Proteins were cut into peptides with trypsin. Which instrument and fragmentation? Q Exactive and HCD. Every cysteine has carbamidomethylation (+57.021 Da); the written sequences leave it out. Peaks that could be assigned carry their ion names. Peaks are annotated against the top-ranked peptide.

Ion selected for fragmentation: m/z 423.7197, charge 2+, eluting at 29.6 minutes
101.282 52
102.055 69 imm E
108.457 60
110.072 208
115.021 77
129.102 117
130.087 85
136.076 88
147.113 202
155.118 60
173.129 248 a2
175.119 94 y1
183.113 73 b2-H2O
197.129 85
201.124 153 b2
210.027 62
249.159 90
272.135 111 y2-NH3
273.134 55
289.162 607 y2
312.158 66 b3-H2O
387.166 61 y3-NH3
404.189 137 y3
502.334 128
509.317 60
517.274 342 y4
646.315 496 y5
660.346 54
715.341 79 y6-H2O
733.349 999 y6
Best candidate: LSELDNR
Confidence: near certain, 99%
Also possible: none found
Mods: none
Calculated mass: 845.4243 Da
Precursor mass error: +0.7 ppm
Bond coverage: 6 of 6
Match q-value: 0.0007